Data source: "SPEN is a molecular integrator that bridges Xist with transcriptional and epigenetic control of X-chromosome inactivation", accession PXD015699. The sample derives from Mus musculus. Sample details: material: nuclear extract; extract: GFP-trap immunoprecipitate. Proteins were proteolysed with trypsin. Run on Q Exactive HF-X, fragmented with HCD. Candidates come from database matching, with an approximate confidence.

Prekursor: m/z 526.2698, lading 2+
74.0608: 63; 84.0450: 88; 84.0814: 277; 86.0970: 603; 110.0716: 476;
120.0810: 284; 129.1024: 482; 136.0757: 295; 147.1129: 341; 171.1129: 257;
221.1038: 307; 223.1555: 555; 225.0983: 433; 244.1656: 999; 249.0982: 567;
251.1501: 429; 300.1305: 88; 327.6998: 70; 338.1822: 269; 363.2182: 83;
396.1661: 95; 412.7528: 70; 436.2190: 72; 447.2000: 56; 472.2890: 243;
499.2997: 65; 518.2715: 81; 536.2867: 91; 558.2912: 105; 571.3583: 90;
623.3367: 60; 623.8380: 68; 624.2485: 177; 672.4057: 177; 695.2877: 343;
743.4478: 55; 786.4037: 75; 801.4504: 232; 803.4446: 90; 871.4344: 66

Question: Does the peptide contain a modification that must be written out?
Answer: Yes. Modification entry: cyclisation to pyroglutamate on the N-terminus.

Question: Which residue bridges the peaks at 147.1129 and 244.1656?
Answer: Delta = 97.0527; match: proline (P) (residue mass 97.0528).

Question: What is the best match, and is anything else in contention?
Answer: {"[Gln->pyro-Glu]-QHFNNALPK": "99%"}

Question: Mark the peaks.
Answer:
- a1, 84.0450
- imm. K-NH3, 84.0814
- imm. L/I, 86.0970
- imm. H, 110.0716
- imm. F, 120.0810
- y1-H2O, 129.1024
- y1, 147.1129
- a2, 221.1038
- y2, 244.1656
- b2, 249.0982
- int(NNA), 300.1305
- b3, 396.1661
- int(FNNA), 447.2000
- b5, 624.2485
- b6, 695.2877
- y7, 803.4446

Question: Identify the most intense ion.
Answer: m/z 244.1656: y2, the last 2 residues (PK), charge 1+.